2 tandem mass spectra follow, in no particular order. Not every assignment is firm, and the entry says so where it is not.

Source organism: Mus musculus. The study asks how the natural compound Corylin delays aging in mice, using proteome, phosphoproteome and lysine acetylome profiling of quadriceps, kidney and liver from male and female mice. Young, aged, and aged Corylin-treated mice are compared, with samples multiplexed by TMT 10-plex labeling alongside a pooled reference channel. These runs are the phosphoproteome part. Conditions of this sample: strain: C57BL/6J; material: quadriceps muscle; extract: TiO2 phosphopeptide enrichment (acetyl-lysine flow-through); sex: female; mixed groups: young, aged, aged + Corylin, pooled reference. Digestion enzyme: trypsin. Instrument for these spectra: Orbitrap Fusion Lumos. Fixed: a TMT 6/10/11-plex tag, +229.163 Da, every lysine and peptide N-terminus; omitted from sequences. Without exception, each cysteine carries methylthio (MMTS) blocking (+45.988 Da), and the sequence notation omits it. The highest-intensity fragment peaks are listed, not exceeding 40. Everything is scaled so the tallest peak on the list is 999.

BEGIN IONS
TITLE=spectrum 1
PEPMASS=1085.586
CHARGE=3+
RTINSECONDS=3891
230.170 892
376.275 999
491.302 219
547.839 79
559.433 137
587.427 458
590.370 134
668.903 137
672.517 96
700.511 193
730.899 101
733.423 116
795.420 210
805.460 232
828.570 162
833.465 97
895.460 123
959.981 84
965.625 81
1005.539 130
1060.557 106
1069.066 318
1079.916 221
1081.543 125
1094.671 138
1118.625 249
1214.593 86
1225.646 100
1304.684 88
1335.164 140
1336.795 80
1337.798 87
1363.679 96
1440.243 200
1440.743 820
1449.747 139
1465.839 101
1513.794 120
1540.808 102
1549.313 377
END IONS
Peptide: KIQHELEEAEERADIAESQVN[+0.9840]K
Reliability: 0.50
Alternatives: KLQHELEEAEERADIAESQVN[+0.9840]K [0.50]
Assignments for the first candidate:
* 230.170 = intact tag
* 376.275 = y(1)
* 491.302 = y(2)
* 547.839 = b(5)++
* 559.433 = a(1)
* 587.427 = b(1)
* 590.370 = y(3)
* 668.903 = b(7)++
* 672.517 = a(2)
* 700.511 = b(2)
* 730.899 = y(11)++
* 733.423 = b(8)++
* 795.420 = y(12)++
* 805.460 = y(5)
* 828.570 = b(3)
* 833.465 = b(10)++
* 895.460 = y(14)++
* 959.981 = y(15)++
* 965.625 = b(4)
* 1005.539 = y(7)
* 1060.557 = b(14)-NH3++
* 1069.066 = b(14)++
* 1079.916 = prec-NH3+++
* 1094.671 = b(5)
* 1118.625 = y(8)
* 1225.646 = b(17)++
* 1304.684 = y(10)
* 1336.795 = b(7)
* 1337.798 = b(7) isotope
* 1440.243 = b(21)++
* 1465.839 = b(8)

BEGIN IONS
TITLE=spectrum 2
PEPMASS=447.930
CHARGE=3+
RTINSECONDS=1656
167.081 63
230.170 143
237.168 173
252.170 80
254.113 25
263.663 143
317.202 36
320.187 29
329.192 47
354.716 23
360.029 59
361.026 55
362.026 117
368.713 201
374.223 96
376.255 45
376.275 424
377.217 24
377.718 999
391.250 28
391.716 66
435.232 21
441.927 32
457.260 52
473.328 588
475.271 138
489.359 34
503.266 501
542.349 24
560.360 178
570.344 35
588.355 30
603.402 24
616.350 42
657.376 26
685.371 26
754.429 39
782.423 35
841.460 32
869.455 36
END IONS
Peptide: AEAPSPSPK
Reliability: 0.75
Assignments:
* 230.170 = intact tag
* 237.168 = y(2)++
* 376.275 = y(1)
* 441.927 = prec-H2O+++
* 473.328 = y(2)
* 542.349 = y(3)-H2O
* 560.360 = y(3)
* 657.376 = a(5)
* 685.371 = b(5)
* 754.429 = a(6)
* 782.423 = b(6)
* 841.460 = a(7)
* 869.455 = b(7)